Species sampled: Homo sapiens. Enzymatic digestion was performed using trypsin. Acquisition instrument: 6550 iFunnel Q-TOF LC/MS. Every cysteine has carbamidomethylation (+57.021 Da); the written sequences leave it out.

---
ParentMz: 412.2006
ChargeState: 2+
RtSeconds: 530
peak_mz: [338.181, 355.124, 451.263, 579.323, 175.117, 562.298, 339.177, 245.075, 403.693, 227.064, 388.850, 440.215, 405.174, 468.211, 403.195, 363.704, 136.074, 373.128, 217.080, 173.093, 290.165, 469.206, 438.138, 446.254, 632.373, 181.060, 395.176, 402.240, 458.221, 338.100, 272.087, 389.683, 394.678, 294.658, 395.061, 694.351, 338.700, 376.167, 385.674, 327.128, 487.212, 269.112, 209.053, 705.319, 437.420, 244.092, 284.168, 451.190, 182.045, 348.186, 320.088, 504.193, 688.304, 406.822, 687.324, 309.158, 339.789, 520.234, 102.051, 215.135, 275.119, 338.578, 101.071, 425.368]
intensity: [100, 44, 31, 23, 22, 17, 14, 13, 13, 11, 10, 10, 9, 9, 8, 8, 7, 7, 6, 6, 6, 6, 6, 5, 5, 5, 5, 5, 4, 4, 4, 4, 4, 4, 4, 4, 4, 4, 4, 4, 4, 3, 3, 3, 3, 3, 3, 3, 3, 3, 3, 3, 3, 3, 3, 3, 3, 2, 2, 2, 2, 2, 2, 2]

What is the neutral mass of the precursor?
Using (m/z − 1.00728) × 2, the mass is 822.387 Da.

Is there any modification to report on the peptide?
No, none.

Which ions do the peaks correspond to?
y1 +R = 175.117, y2 +Y = 338.181, y3 +L = 451.263, y6 +EGG = 694.351, b4 = 373.128, b4-H2O = 355.124, b5-H2O = 468.211, parent-H2O++ = 403.195, parent-NH3++ = 403.693, internal EGG = 244.092, Y immonium = 136.074

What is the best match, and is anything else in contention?
EEGGLYR
Conf.: good
Lower-ranked matches: nothing close